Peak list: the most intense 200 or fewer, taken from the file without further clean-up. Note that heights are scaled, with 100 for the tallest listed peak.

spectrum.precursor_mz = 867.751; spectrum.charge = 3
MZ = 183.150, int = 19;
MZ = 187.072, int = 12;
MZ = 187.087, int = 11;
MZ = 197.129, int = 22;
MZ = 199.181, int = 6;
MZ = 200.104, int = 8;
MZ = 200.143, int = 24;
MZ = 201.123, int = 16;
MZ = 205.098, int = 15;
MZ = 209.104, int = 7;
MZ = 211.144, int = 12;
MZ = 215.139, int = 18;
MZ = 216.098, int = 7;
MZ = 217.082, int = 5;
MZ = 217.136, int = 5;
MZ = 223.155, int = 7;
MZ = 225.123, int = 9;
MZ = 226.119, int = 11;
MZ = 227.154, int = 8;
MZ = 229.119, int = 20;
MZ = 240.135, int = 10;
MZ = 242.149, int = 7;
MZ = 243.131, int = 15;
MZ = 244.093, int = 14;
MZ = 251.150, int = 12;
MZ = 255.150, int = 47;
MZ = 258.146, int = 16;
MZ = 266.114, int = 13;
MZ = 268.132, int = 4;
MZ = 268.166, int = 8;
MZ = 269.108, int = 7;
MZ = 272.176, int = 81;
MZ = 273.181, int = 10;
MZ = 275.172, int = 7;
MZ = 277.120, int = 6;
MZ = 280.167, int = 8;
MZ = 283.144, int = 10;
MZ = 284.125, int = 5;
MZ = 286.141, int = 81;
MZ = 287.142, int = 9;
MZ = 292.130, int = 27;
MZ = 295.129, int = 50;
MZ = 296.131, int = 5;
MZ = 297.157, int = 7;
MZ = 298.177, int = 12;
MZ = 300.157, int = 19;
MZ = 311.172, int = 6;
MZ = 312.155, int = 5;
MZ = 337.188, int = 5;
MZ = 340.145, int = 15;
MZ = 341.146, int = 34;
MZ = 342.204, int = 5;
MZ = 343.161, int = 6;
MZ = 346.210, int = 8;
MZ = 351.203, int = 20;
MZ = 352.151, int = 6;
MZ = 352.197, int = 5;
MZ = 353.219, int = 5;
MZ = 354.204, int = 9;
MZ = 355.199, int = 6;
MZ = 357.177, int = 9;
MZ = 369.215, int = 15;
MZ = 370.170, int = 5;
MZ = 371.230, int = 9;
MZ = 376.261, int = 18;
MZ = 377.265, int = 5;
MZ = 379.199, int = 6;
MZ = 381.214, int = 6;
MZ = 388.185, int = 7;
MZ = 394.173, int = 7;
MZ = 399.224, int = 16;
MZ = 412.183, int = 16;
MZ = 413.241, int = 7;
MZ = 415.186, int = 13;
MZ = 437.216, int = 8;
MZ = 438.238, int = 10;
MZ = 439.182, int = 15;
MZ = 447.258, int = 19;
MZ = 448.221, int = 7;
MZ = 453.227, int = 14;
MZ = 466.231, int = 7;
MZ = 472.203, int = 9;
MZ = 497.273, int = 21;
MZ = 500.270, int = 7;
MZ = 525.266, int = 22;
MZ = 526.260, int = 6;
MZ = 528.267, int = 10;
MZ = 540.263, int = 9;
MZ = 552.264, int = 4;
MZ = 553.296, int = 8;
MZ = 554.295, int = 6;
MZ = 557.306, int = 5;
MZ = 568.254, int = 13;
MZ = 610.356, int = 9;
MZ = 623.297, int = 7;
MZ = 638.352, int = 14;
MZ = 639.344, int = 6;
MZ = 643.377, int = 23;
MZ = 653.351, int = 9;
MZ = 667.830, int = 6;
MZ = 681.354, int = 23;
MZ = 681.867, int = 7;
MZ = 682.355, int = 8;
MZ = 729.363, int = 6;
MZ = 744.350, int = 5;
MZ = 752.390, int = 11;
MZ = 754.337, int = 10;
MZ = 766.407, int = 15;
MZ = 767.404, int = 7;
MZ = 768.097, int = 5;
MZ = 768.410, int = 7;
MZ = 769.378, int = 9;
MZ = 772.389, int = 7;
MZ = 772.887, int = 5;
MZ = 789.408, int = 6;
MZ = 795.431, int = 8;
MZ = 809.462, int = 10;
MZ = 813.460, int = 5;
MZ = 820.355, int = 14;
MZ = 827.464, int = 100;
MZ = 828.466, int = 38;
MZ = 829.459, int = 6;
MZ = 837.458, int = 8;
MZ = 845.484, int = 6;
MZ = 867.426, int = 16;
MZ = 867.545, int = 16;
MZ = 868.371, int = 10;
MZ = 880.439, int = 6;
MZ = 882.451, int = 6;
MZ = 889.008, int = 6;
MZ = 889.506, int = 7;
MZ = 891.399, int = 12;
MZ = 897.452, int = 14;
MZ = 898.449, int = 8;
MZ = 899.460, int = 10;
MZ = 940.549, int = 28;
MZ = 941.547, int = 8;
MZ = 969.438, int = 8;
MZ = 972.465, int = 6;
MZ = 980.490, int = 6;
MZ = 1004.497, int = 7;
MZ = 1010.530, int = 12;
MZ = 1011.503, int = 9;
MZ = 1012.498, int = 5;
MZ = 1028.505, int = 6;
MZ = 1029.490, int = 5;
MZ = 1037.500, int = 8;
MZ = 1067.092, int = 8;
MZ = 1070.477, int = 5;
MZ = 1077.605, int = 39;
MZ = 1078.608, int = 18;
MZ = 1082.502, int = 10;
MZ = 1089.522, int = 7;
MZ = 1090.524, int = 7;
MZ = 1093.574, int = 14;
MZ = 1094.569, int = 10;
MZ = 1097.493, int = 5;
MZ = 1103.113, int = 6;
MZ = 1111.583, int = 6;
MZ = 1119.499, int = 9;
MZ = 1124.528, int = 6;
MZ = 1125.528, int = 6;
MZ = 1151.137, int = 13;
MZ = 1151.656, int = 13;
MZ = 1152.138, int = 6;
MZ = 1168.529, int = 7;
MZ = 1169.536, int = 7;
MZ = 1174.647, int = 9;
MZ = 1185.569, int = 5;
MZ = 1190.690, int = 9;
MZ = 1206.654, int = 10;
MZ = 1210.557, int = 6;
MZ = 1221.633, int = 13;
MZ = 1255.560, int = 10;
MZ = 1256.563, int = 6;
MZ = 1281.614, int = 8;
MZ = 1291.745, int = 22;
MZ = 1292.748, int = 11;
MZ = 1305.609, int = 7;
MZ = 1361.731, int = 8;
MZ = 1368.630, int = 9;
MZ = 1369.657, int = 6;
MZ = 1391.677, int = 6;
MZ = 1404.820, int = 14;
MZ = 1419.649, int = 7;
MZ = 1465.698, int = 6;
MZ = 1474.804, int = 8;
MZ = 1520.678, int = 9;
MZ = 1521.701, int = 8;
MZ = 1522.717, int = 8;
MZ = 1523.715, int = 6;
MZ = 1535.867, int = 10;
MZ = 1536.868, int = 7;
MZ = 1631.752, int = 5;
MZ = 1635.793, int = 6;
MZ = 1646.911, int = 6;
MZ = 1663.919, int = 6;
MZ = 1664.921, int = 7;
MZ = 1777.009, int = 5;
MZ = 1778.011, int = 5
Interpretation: GVEIEGPLSAQTNWDIAHMISGFE (fairly confident)
Mods: none | Elemental formula: C115H173N29O38S | Share of listed intensity explained: 15% | Backbone bonds with an ion: 16 of 23 | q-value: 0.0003 | Species: Mus musculus
Assigned peaks:
295.129,y2
352.151,y3
439.182,y4
552.264,y5
820.355,y7
891.399,y8
1004.497,y9
1119.499,y10
1305.609,y11
1419.649,y12
1520.678,y13
1037.500,y19²⁺
286.141,b3
399.224,b4
528.267,b5
795.431,b8
882.451,b9
277.120,y2-H2O
268.132,b3-H2O
381.214,b4-H2O
1465.698,b14-NH3
258.146,a3
371.230,a4
500.270,a5
287.142,b3 iso1
296.131,y2 iso1
Probably mixed in: WLPAGDALLQMITIHLPSPVTAQK, 3+, precursor 867.48. Ions: y2 275.172, y3 346.210, y4 447.258, y6 643.377, y8 827.464, y9 940.549, y10 1077.605, y11 1190.690, y12 1291.745, y13 1404.820, y14 1535.867, y15 1663.919, y16 1777.009

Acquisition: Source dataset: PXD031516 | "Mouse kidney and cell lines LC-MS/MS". The origin of the sample is Mus musculus. The protease used was trypsin. Fragmentation used: HCD.